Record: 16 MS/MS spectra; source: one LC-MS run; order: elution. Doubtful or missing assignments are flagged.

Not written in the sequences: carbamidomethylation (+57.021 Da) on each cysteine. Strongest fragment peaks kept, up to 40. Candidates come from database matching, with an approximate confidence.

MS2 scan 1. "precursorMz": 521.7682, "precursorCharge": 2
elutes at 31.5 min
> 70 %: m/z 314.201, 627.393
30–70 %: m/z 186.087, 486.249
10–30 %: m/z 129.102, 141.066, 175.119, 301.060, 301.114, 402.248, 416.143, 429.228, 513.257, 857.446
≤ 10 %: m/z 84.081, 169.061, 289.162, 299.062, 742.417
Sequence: ANDDPKLNR
Confidence: 0.99
Peak labels: 84.081 is immonium K-NH3 | 169.061 is b2-NH3 | 175.119 is y1 | 186.087 is b2 | 289.162 is y2 | 301.114 is b3 | 314.201 is y5^2 | 402.248 is y3 | 416.143 is b4 | 429.228 is y7^2 | 486.249 is y8^2 | 513.257 is precursor-NH3^2 | 627.393 is y5 | 742.417 is y6 | 857.446 is y7

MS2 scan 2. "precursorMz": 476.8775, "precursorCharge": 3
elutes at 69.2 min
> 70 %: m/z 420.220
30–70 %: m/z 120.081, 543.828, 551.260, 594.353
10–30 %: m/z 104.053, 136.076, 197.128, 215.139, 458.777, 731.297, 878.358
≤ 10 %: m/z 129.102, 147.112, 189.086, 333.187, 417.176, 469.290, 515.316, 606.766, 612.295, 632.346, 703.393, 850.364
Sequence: DTERDNFMSASR
Confidence: 0.90
Peak labels: 104.053 is immonium M | 120.081 is immonium F | 189.086 is a2 | 333.187 is y3 | 420.220 is y4 | 551.260 is y5 | 606.766 is y10^2 | 731.297 is b6 | 850.364 is a7 | 878.358 is b7

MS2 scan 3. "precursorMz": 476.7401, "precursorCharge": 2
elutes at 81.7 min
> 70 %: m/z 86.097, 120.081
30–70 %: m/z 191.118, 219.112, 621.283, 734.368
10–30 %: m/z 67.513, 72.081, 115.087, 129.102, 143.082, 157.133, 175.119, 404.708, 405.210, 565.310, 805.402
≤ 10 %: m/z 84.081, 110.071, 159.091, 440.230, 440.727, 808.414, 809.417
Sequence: FALSETER
Confidence: 0.99
Peak labels: 86.097 is immonium L/I | 120.081 is immonium F | 175.119 is y1 | 191.118 is a2 | 219.112 is b2 | 405.210 is y3 | 621.283 is y5 | 734.368 is y6 | 805.402 is y7

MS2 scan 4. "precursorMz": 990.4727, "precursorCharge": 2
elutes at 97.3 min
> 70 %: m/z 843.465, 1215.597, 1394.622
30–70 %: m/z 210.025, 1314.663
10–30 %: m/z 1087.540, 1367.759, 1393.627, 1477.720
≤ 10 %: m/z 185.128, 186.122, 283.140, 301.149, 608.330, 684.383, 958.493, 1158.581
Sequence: STGQEYVGAEDPGVQSVTR
Confidence: 0.90
Peak labels: 843.465 is y8 | 958.493 is y9 | 1087.540 is y10 | 1158.581 is y11 | 1215.597 is y12 | 1314.663 is y13 | 1477.720 is y14

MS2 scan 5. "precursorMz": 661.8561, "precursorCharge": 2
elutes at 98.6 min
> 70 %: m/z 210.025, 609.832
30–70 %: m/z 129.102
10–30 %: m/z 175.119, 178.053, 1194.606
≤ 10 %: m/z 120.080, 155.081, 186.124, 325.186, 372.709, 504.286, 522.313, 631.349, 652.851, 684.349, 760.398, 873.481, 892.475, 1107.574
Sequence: KSSFLEGTIGQR
Confidence: 0.50
Could also be: KSSFLEGTLGQR (0.50)
Leucine and isoleucine cannot be told apart here.
Peak labels (top candidate): 120.080 is immonium F | 175.119 is y1 | 631.349 is y6 | 652.851 is precursor-H2O^2 | 760.398 is y7 | 873.481 is y8 | 1107.574 is y10 | 1194.606 is y11

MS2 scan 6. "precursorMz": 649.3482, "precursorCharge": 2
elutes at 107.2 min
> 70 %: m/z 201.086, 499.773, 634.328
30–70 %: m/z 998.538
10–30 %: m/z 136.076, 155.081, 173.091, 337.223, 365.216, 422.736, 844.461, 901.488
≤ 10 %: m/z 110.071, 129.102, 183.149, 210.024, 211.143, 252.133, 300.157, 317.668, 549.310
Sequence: AEVPGPLPAYQR
Confidence: 0.90
Peak labels: 136.076 is immonium Y | 155.081 is internal PG | 173.091 is a2 | 183.149 is internal PL-CO | 201.086 is b2 | 211.143 is internal PL | 252.133 is internal PGP | 300.157 is b3 | 365.216 is internal PGPL | 422.736 is y7^2 | 499.773 is y9^2 | 549.310 is y10^2 | 634.328 is y5 | 844.461 is y7 | 901.488 is y8 | 998.538 is y9

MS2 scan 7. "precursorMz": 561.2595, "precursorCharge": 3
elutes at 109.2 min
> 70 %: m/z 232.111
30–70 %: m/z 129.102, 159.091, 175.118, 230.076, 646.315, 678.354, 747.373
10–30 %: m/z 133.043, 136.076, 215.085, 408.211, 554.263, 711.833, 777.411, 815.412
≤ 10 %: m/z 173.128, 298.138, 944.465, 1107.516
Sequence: CVDTVYEHGEFAVR
Confidence: 0.90
Peak labels: 133.043 is a1 | 136.076 is immonium Y | 175.118 is y1 | 232.111 is a2 | 408.211 is y7^2 | 554.263 is y9^2 | 678.354 is y6 | 711.833 is y12^2 | 815.412 is y7 | 1107.516 is y9

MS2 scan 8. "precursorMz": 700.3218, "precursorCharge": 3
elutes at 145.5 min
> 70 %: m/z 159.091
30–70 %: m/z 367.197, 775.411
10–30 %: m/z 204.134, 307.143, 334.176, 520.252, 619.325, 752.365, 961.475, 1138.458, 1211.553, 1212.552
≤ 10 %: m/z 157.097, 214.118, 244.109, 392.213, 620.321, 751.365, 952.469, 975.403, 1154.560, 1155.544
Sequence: SPTFTHGSCYWGVVNVCK
Confidence: 0.90
Peak labels: 157.097 is a2 | 159.091 is immonium W | 214.118 is internal VN | 244.109 is internal WG | 307.143 is y2 | 520.252 is y4 | 619.325 is y5 | 775.411 is y7 | 961.475 is y8 | 975.403 is b9 | 1138.458 is b10

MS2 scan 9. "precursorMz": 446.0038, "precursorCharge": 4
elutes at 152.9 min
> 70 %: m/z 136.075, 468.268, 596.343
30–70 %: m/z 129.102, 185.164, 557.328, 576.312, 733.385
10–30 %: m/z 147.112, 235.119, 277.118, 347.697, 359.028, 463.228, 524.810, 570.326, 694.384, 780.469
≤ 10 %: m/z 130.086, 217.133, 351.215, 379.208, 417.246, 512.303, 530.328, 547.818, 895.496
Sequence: DGKLVGYLGAIHPELAK
Confidence: 0.90
Peak labels: 129.102 is y1-H2O | 130.086 is y1-NH3 | 136.075 is immonium Y | 147.112 is y1 | 235.119 is internal HP | 347.697 is y6^2 | 379.208 is internal GAIH | 468.268 is y9^2 | 524.810 is y10^2 | 557.328 is y5 | 570.326 is b6 | 694.384 is y6 | 733.385 is b7
Another precursor seems to contribute: LVPHEVLPFPAKDHLLLER (5+, m/z 445.46): 417.246 is y3 | 530.328 is y4 | 576.312 is b5 | 780.469 is y6 | 895.496 is y7

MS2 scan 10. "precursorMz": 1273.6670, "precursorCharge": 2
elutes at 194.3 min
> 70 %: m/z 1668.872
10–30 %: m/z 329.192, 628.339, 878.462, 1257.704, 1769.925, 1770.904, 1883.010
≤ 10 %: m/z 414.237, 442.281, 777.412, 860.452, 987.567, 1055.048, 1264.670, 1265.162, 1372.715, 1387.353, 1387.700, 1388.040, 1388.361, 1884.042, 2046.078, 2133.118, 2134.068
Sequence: DKAVSYLTPQADQAAFLVGEIPGR
Confidence: 0.90
Peak labels: 329.192 is y3 | 414.237 is b4 | 442.281 is y4 | 628.339 is y6 | 777.412 is b7 | 860.452 is b8-H2O | 878.462 is b8 | 987.567 is y9 | 1257.704 is y12 | 1264.670 is precursor-H2O^2 | 1265.162 is precursor-NH3^2 | 1372.715 is y13 | 1668.872 is y16 | 1769.925 is y17 | 1883.010 is y18 | 2046.078 is y19 | 2133.118 is y20

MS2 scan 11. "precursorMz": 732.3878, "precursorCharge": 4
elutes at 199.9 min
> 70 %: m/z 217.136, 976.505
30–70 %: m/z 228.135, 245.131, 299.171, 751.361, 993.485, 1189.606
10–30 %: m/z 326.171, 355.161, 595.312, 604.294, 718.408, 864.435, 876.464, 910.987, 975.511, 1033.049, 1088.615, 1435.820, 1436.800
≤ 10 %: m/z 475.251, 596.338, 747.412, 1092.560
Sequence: VQAVQQFGGNIKPEQLPVELFEEQAK
Confidence: 0.90
Peak labels: 228.135 is b2 | 299.171 is b3 | 326.171 is internal PVE | 355.161 is internal PEQ | 475.251 is y4 | 595.312 is y10^2 | 604.294 is y5 | 751.361 is y6 | 864.435 is y7 | 993.485 is y8 | 1092.560 is y9 | 1189.606 is y10

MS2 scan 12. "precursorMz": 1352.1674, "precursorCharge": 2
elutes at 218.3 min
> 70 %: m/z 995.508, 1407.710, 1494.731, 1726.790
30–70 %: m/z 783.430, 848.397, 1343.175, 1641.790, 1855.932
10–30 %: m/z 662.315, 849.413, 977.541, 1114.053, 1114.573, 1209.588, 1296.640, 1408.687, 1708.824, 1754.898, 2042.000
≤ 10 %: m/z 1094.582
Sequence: VFDDGKWTLFSPSEVPDLHDLTGK
Confidence: 0.90
Peak labels: 662.315 is b6 | 783.430 is y7 | 848.397 is b7 | 995.508 is y9 | 1094.582 is y10 | 1114.053 is y20^2 | 1209.588 is b10 | 1296.640 is b11 | 1343.175 is precursor-H2O^2 | 1407.710 is y13 | 1494.731 is y14 | 1641.790 is y15 | 1708.824 is b15 | 1754.898 is y16 | 1855.932 is y17 | 2042.000 is y18

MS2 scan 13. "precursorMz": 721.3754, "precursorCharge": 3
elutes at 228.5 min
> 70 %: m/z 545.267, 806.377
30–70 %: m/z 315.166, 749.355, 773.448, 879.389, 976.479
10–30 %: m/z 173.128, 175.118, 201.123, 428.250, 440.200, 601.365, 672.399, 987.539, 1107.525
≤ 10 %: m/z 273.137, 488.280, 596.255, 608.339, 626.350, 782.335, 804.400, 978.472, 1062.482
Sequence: VAHFSYVEEIDVTALEALR
Confidence: 0.90
Peak labels: 175.118 is y1 | 428.250 is y8-NH3^2 | 488.280 is y4 | 601.365 is y5 | 672.399 is y6 | 773.448 is y7 | 804.400 is b7 | 987.539 is y9 | 1062.482 is b9

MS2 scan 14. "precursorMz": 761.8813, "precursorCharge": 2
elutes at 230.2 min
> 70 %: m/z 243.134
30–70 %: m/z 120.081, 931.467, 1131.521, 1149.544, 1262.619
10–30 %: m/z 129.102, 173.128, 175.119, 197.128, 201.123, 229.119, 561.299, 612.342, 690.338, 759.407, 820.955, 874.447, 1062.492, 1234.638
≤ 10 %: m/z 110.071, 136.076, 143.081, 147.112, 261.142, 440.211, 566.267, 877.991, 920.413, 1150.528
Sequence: RGVEVAFDGMSIEL
Confidence: 0.99
Peak labels: 120.081 is immonium F | 173.128 is internal SI-CO | 201.123 is internal SI | 229.119 is internal VE | 243.134 is y2-H2O | 261.142 is y2 | 566.267 is b11-H2O^2 | 612.342 is b6 | 759.407 is b7 | 874.447 is b8 | 931.467 is b9 | 1062.492 is b10 | 1131.521 is b11-H2O | 1149.544 is b11 | 1262.619 is b12

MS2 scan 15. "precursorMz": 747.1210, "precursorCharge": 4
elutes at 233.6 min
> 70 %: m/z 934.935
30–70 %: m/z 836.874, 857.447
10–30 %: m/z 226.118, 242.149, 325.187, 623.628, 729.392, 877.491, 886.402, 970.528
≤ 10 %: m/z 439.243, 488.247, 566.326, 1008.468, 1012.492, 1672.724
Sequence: IQPQVYAGLFPVSSDDFEDFRDALQK
Confidence: 0.90
Peak labels: 226.118 is internal QP | 242.149 is b2 | 325.187 is internal PQV | 439.243 is y7^2 | 488.247 is y8-NH3^2 | 566.326 is b5 | 623.628 is y16^3 | 729.392 is b6 | 836.874 is y14^2 | 857.447 is b8 | 877.491 is y7 | 886.402 is y15^2 | 934.935 is y16^2 | 970.528 is b9 | 1008.468 is y17^2 | 1672.724 is y14

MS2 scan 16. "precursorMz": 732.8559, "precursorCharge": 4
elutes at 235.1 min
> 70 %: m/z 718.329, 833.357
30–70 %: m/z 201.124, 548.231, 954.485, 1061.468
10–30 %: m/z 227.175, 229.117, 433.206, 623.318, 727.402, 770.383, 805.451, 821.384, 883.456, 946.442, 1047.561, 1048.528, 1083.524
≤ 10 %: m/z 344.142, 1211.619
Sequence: GVVNREDLAEQSIDDLLDIDGIDEER
Confidence: 0.90
Peak labels: 201.124 is internal SI | 227.175 is internal LL | 229.117 is internal DL | 344.142 is internal IDD | 433.206 is y3 | 548.231 is y4 | 718.329 is y6 | 770.383 is b7 | 821.384 is b15^2 | 833.357 is y7 | 883.456 is b8 | 946.442 is y8 | 954.485 is b9 | 1048.528 is b19^2 | 1061.468 is y9 | 1083.524 is b10 | 1211.619 is b11

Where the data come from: Organism of origin: Pseudomonas putida KT2440. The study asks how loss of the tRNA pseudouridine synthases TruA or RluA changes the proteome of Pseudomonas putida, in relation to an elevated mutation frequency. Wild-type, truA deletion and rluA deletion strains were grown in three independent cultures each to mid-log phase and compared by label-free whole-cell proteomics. Conditions of this sample: strain: PaW85 (KT2440 isogenic); material: whole cells; genotype: wild type; medium: M9 glucose + casamino acids; time: mid-log phase. Peptides were generated by digestion with trypsin. The experiment used LTQ Orbitrap XL as its mass spectrometer.